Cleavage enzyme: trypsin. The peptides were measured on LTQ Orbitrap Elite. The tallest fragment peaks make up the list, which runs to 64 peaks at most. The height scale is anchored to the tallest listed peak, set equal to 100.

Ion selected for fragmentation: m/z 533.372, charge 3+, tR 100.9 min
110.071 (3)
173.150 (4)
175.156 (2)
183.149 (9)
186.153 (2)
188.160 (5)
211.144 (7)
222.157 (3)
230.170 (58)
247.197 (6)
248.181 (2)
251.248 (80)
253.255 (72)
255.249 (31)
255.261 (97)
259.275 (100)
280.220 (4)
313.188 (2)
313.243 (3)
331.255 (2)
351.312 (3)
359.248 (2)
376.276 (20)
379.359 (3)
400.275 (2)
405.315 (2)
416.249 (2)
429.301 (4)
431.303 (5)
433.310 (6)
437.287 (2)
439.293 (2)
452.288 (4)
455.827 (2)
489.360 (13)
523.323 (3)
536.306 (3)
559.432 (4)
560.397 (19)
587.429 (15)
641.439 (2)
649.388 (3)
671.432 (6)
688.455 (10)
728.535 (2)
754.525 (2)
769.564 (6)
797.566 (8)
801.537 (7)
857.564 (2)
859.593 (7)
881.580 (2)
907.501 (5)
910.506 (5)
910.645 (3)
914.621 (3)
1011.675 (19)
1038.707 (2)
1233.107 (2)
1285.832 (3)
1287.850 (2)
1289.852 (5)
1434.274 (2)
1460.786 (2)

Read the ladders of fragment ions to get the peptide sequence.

Since the precursor at m/z 533.372 has charge 3+, its neutral mass is 1597.094 Da.

Take water plus a proton (19.018) as the start and read the y series from the C-terminus:
y1 376.276: +357.258 = K(+229.16)
y2 489.360: +113.084 = L/I
y3 560.397: +71.037 = A
y4 688.455: +128.058 = Q
y5 801.537: +113.082 = L/I
y6 914.621: +113.084 = L/I
y7 1011.675: +97.054 = P
Gap from the last y ion to MH+: 586.43 = K(+229.16) with the terminal +229.16

The b series is read from the N-terminus and starts from a proton (1.007):
b1 587.429: +586.422 = K(+229.16) with the terminal +229.16
b3 797.566: +210.137 = maybe L/I + P; order not shown
b4 910.645: +113.079 = L/I
b5 1038.707: +128.062 = Q
Step from the final b ion to the whole peptide (MH+ - H2O): 541.38 = an unassigned stretch

The matching sequence is [+229.1629]-K[+229.1629]PLLQAIK[+229.1629], which has a calculated mass of 1597.090 Da. Note that the steps do not separate L from I.

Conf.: very strong
Peak identities: 230.170 cleaved tag, 359.248 y1-NH3, 376.276 y1, 455.827 b4++, 489.360 y2, 559.432 a1, 560.397 y3, 587.429 b1, 671.432 y4-NH3, 688.455 y4, 769.564 a3, 797.566 b3, 801.537 y5, 910.645 b4, 914.621 y6, 1011.675 y7, 1038.707 b5